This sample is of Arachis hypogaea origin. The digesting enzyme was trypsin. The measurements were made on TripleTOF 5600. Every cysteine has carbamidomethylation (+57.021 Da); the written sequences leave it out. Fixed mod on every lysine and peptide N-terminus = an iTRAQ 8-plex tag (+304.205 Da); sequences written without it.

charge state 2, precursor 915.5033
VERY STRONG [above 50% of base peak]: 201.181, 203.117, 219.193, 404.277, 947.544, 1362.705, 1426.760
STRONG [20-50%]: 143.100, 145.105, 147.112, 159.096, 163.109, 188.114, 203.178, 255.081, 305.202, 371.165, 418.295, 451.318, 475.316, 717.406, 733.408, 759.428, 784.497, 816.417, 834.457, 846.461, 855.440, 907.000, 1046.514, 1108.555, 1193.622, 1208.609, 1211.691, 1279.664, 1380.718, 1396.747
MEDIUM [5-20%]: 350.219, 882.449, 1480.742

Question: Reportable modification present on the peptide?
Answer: No, there is none to report.

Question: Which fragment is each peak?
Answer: b1 at 404.277 | y1 at 451.318 | b5 at 846.461 | precursor-17(2+) at 907.000 | b8 at 1193.622 | b4 at 717.406

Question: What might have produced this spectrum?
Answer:
* VNQAEAEFWK 98%

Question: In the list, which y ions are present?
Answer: y1.

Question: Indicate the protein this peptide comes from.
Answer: FAD-binding PCMH-type domain-containing protein (Ahy_A02g007784, A0A445EDF0), residues 404 to 413 (other genes whose proteins hold it: 1).